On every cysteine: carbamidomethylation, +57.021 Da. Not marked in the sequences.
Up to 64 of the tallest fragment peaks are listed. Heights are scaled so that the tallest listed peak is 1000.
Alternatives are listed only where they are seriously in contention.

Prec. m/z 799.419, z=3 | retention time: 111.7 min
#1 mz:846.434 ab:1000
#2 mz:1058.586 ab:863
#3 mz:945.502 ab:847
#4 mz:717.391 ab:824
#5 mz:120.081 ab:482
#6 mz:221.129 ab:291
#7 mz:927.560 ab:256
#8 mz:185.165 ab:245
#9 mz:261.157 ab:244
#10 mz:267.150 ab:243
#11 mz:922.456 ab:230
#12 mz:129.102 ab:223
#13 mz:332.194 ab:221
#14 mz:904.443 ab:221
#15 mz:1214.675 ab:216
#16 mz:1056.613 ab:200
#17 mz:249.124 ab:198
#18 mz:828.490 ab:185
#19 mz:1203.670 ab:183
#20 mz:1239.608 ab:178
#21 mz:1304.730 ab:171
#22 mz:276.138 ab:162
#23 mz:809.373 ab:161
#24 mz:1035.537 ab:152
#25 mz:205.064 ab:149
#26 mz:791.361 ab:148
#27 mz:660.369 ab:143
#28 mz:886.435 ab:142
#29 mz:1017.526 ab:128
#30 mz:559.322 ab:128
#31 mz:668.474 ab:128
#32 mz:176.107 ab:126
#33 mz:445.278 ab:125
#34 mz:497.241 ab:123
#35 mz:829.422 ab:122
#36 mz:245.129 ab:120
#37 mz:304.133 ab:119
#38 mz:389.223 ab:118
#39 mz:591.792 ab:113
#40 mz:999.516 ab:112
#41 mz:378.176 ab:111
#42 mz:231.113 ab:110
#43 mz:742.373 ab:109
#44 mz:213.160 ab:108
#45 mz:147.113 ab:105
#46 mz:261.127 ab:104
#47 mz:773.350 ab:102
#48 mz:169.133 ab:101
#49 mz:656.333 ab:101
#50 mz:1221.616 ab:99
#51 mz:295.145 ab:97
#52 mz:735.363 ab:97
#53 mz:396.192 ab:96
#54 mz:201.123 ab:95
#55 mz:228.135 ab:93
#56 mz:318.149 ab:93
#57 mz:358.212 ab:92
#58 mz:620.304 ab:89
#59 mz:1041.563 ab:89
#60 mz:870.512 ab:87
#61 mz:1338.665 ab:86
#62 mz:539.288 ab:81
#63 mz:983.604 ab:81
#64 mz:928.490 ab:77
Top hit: FTTTGTEALLM[Oxidation]GVLVEGTNLANK - 99%
Bonds covered: 15 of 22
Organism: Pisum sativum
Neutral mass: 2395.235 Da
Order not shown by the fragments: F1-T2, T3-A8, G12-V13
Peaks accounted for: 147.113 y1, 261.157 y2, 332.194 y3, 445.278 y4, 559.322 y5, 660.369 y6, 717.391 y7, 846.434 y8, 945.502 y9, 1058.586 y10, 1214.675 y12, 249.124 b2, 809.373 b8, 922.456 b9, 1035.537 b10, 1338.665 b13, 129.102 y1-H2O, 1041.563 y10-NH3, 231.113 b2-H2O, 791.361 b8-H2O, 904.443 b9-H2O, 1017.526 b10-H2O, 221.129 a2, 185.165 internal-VL-CO, 205.064 internal-M[Oxidation]G, 213.160 internal-VL, 228.135 internal-NL, 261.127 internal-LM[Oxidation], 304.133 internal-M[Oxidation]GV, 318.149 internal-LM[Oxidation]G, 120.081 imm. F

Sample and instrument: Species: Lathyrus oleraceus. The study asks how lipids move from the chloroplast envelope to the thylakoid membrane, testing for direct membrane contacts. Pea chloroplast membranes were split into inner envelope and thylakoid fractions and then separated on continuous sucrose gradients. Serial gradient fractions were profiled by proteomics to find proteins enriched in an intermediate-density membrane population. Recorded for this sample: material: chloroplast membrane fraction; extract: sucrose gradient membrane fraction, in-gel tryptic digest. Digest: trypsin. Which instrument? Orbitrap Eclipse.